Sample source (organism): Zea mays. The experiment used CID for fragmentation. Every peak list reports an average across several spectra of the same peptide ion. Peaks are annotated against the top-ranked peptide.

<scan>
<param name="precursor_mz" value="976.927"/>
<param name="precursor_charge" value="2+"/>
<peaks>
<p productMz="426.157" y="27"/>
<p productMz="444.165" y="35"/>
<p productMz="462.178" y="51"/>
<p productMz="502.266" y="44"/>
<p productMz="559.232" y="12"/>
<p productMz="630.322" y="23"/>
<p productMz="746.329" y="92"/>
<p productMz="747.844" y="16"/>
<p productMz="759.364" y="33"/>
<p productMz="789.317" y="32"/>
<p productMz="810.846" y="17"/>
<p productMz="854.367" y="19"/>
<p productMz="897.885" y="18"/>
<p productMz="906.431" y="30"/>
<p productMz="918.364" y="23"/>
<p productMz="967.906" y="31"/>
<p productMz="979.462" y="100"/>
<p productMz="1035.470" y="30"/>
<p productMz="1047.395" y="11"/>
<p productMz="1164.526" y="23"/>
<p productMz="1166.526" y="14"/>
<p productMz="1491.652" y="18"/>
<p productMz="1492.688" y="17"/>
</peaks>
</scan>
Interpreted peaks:
b5-H2O	444.165
b5	462.178
y4	502.266
b6	559.232
y5	630.322
y12^2	746.329
y6	759.364
b8	789.317
y13^2	810.846
y14^2	854.367
y15^2	897.885
y7	906.431
b9	918.364
parent-H2O^2	967.906
y8	1035.470
b10	1047.395
y9	1164.526
y12	1491.652
Putative peptide: ASSSEPTEEEFEQAQQR
Estimated probability: 0.99
Other candidates: none found
Theoretical neutral mass: 1951.8395 Da; Share of listed intensity explained: 76%; Residues whose order the peaks leave open: A1-S2, T7-E8, A14-R17